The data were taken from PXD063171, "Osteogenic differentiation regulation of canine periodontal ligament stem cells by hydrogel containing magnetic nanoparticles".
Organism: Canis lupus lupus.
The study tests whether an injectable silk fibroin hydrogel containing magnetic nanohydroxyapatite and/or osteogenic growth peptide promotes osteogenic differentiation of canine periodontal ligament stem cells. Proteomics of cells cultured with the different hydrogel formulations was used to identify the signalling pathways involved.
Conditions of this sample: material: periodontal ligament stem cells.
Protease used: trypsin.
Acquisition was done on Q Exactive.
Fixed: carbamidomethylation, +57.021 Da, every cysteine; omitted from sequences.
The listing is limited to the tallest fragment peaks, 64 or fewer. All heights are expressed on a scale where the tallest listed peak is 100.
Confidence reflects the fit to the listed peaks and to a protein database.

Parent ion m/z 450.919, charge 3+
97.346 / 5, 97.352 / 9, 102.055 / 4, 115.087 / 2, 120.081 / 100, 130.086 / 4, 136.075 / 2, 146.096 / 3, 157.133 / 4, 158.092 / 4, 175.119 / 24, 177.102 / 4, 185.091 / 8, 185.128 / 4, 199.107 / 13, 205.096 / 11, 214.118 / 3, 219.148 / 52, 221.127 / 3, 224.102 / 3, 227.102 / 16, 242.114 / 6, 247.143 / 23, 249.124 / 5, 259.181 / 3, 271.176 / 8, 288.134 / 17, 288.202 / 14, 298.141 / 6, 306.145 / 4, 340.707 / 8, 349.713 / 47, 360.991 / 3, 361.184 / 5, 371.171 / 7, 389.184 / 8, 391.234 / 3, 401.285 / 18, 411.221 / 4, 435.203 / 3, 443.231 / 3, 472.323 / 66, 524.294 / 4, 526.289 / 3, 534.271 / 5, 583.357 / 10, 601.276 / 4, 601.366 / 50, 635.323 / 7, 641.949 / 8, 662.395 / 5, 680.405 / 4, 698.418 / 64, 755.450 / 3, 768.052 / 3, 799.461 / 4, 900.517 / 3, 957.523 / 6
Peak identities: {"175.119": "y1", "288.202": "y2", "401.285": "y3", "472.323": "y4", "601.366": "y5", "698.418": "y6", "349.713": "y6^2", "799.461": "y7", "900.517": "y8", "957.523": "y9", "247.143": "b2", "158.092": "y1-17", "271.176": "y2-17", "583.357": "y5-18", "680.405": "y6-18", "340.707": "y6-18^2", "391.234": "y7-18^2", "534.271": "b5-18", "635.323": "b6-18", "219.148": "a2", "157.133": "internal-AI-28", "177.102": "internal-FG-28", "185.128": "internal-AI", "199.107": "internal-TP", "205.096": "internal-FG", "227.102": "internal-PE", "288.134": "internal-FGT-18", "298.141": "internal-PEA", "306.145": "internal-FGT", "411.221": "internal-PEAI", "102.055": "imm(E)", "120.081": "imm(F)"}
What it could be: {"FVFGTTPEAILR": 0.99}
Modified residues: none | Monoisotopic mass: 1349.7343 Da | Backbone bonds with an ion: 10 of 11 | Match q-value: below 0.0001 | Stretches of unproven order: F1-V2